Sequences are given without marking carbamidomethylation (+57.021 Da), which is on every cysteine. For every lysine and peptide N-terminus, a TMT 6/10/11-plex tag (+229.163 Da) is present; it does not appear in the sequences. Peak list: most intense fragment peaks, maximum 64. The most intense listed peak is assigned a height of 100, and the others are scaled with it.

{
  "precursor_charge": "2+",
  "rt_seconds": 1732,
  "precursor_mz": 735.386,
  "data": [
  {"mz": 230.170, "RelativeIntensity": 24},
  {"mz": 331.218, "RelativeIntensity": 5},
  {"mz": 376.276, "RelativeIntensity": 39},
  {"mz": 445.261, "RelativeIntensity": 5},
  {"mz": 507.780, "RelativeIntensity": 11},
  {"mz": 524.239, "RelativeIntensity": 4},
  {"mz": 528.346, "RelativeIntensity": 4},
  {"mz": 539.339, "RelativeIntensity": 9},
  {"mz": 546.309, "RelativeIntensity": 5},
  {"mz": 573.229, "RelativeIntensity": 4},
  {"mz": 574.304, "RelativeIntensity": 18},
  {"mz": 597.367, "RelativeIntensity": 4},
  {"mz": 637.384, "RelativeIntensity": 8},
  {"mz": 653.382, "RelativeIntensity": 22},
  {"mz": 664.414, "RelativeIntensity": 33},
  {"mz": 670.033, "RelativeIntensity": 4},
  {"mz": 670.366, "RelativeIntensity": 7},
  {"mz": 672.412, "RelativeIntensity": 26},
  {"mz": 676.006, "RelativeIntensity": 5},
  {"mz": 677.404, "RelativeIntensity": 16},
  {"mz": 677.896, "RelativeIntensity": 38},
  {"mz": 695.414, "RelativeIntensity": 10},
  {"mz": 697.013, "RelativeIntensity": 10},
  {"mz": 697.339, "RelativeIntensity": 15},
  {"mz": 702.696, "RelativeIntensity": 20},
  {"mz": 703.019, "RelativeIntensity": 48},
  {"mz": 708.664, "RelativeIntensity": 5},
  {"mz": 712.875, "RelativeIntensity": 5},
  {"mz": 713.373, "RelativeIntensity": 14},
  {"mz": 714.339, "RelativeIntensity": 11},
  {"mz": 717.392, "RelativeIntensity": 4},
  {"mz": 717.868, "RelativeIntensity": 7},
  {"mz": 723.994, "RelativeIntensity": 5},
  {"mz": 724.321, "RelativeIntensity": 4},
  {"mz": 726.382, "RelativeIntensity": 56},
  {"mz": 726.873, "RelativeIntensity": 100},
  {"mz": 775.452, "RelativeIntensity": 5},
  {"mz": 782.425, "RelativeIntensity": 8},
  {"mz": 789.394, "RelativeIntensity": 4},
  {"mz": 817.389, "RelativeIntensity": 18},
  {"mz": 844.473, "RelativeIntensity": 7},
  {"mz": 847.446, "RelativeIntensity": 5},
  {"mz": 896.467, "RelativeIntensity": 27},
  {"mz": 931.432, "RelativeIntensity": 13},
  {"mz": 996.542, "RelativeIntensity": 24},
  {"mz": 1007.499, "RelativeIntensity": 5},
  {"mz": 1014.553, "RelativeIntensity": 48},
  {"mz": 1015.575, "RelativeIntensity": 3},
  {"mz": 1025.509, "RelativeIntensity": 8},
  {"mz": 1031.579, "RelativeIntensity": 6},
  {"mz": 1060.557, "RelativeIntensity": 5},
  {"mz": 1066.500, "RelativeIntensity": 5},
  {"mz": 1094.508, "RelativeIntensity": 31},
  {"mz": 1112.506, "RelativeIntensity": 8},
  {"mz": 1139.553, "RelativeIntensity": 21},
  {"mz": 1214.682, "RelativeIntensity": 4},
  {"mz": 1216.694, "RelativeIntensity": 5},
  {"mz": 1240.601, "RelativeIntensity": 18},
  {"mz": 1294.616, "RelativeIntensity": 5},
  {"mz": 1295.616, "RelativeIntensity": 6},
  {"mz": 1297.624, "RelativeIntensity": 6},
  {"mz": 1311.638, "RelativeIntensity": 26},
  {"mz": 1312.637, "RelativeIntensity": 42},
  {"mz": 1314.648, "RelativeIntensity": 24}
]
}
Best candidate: TNENENYK
ID confidence: confident
PTMs: only the fixed ones | Organism: Plasmodium falciparum | Residues the ladder does not order: none
Fragment ions: tag ion = 230.170, b1 = 331.218, y1 = 376.276, b2 = 445.261, y2 = 539.339, a3 = 546.309, b3 = 574.304, y3 = 653.382, p-H2O++ = 726.382, p-NH3++ = 726.873, y4 = 782.425, a5 = 789.394, b5 = 817.389, y5 = 896.467, b6 = 931.432, y6-H2O = 1007.499, y6 = 1025.509, y7 = 1139.553

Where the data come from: Origin (species): Plasmodium falciparum 3D7. The sample: strain: 3D7 DiCre PP7-HA:loxP; material: schizonts (saponin-lysed parasite pellet); medium: RPMI 1640 with Albumax II in human erythrocytes; extract: SMOAC phosphopeptide enrichment, basic reversed-phase fractionation; tmt channels: vehicle (DMSO) vs rapamycin-induced PP7 disruption, 5 each; fraction: fraction 4. The protein sample was treated with trypsin for digestion. Instrument = Orbitrap Eclipse; fragmentation = CID.